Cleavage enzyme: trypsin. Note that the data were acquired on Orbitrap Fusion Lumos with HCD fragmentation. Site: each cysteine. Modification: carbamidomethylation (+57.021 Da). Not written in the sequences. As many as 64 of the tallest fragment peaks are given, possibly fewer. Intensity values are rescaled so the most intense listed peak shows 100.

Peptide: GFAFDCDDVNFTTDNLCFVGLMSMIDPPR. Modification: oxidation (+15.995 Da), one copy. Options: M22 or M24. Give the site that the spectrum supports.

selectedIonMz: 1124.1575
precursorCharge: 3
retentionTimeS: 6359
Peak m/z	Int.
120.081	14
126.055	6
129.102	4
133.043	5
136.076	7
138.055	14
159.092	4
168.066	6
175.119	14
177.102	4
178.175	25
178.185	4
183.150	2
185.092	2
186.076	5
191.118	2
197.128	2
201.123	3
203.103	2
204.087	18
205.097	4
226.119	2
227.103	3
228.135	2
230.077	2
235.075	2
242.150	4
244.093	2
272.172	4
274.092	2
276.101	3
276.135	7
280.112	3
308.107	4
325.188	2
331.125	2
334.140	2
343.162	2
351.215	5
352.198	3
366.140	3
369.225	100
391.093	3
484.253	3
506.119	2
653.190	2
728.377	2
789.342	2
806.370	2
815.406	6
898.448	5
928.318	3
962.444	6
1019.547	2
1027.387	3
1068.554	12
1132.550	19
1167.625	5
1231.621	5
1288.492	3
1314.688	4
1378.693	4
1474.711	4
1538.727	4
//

Agreement with y6+ at 728.377 and y7+ at 815.406 is found for M22 but not for M24. The site turns out to be M22: GFAFDCDDVNFTTDNLCFVGLM[Oxidation]SMIDPPR.

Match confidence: very high, 99%
Fragment assignments:
120.08	Imm-F
133.04	Imm-C(cam)
175.12	y1+
177.10	a2+
185.09	internal TT-H2O
203.10	internal TT
205.10	b2+
228.14	internal NL
230.08	internal DN
235.08	internal M[Oxidation]S
272.17	y2+
276.14	b3+
280.11	internal CF-CO
308.11	internal CF
331.13	internal TDN
334.14	internal AFD
343.16	internal DNL
351.22	y3-H2O+
352.20	y3-NH3+
369.23	y3+
391.09	internal DCD
484.25	y4+
506.12	internal DCDD
728.38	y6+
815.41	y7+
898.45	y8-CH4SO+
928.32	b8+
962.44	y8+
1027.39	b9+
1068.55	y10-CH4SO+
1132.55	y10+
1167.63	y11-CH4SO+
1231.62	y11+
1288.49	b11+
1314.69	y12-CH4SO+
1378.69	y12+
1474.71	y13-CH4SO+
1538.73	y13+